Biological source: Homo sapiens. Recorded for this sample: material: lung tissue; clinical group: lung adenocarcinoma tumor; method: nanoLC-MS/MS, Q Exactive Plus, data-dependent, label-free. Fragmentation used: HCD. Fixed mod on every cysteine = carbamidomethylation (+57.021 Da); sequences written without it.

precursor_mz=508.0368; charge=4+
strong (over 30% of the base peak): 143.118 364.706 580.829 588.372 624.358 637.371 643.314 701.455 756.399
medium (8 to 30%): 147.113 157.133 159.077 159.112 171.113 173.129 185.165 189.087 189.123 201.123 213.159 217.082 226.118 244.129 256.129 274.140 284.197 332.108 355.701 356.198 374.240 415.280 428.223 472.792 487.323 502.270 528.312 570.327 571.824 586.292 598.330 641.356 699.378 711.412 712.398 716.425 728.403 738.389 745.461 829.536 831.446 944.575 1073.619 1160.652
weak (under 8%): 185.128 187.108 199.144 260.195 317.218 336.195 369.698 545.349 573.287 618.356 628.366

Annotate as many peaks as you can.
y1 +K at 147.113; y2 +I at 260.195; y3 +G at 317.218; y3++ at 159.112; y4 +G at 374.240; y5 +I at 487.323; y6 +T at 588.372; y7 +L at 701.455; y8++ +K at 415.280; y9 +D at 944.575; y9++ at 472.792; y10 +E at 1073.619; y11 +S at 1160.652; y11++ at 580.829; y12++ +L at 637.371; y18+++ at 624.358; b2 +GT at 159.077; b6 at 586.292; b7 +G at 643.314; b8 +I at 756.399; y10-H2O++ at 528.312; y11-H2O++ at 571.824; y12-H2O++ at 628.366; b8-H2O at 738.389; b8-H2O++ at 369.698; a8 at 728.403; internal GI-CO at 143.118; internal GI at 171.113; internal LS-CO at 173.129; internal SE-CO at 189.087; internal LS at 201.123; internal SE at 217.082; internal DK at 244.129; internal GIL at 284.197; internal SED at 332.108; internal GRVD at 428.223

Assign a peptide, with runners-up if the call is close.
GTGRVDGILSEDKLTIGGIK
Confidence: confident, 99%
Other candidates: -

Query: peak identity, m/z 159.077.
m/z 159.077 is assigned as b2, that is, the first 2 residues (GT), charge 1+.

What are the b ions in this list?
b2, b6, b7 and b8.

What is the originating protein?
Napsin-A (NAPSA, O96009), residues 142 to 161.